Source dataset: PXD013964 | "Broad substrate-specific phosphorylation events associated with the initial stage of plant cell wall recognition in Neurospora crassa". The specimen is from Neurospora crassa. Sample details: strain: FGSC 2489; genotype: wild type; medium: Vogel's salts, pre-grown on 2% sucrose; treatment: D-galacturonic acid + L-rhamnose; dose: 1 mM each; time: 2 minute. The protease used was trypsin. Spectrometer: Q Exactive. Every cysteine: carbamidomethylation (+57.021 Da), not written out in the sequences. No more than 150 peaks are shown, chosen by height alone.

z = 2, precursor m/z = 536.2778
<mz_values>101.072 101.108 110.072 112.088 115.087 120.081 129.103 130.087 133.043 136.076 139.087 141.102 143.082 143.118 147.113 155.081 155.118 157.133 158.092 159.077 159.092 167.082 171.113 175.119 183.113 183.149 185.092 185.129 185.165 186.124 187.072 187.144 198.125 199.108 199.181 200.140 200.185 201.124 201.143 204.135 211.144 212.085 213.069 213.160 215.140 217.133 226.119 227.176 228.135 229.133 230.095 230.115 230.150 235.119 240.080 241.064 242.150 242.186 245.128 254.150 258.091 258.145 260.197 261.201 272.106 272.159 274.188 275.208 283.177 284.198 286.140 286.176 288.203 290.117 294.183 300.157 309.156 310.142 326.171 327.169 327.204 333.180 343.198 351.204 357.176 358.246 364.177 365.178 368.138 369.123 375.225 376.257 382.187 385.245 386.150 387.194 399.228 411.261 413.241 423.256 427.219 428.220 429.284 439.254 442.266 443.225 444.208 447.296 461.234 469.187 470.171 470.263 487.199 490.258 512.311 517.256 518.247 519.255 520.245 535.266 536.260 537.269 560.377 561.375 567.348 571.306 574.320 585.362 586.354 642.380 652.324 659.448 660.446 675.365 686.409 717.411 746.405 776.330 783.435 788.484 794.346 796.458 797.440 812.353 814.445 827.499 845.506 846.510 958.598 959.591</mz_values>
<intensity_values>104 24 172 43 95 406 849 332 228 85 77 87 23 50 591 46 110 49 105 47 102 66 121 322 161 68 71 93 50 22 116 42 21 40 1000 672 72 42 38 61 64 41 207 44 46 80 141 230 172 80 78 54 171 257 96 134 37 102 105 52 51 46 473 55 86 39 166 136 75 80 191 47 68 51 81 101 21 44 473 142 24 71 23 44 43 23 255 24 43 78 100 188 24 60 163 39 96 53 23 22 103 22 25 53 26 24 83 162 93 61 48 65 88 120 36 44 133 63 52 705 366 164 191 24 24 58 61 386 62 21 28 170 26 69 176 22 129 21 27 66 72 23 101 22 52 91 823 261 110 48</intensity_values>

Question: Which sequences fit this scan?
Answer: CPQTPLDLK
How sure: 0.99

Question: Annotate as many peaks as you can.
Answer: imm. Q at 101.072, imm. K at 101.108, y1-H2O at 129.103, y1-NH3 at 130.087, a1 at 133.043, y1 at 147.113, a2 at 230.095, b2-H2O at 240.080, y2-H2O at 242.186, b2 at 258.091, y2 at 260.197, y2 13C at 261.201, internal PQT-H2O at 309.156, internal PLD at 326.171, internal PQT at 327.169, b3-H2O at 368.138, b3-NH3 at 369.123, y3 at 375.225, b3 at 386.150, y7-NH3++ at 399.228, internal TPLD at 427.219, internal TPLD 13C at 428.220, internal PLDL at 439.254, b4-H2O at 469.187, b4-NH3 at 470.171, b4 at 487.199, y5-H2O at 567.348, y5 at 585.362, y6 at 686.409, b7-H2O at 794.346, y7-H2O at 796.458, y7-NH3 at 797.440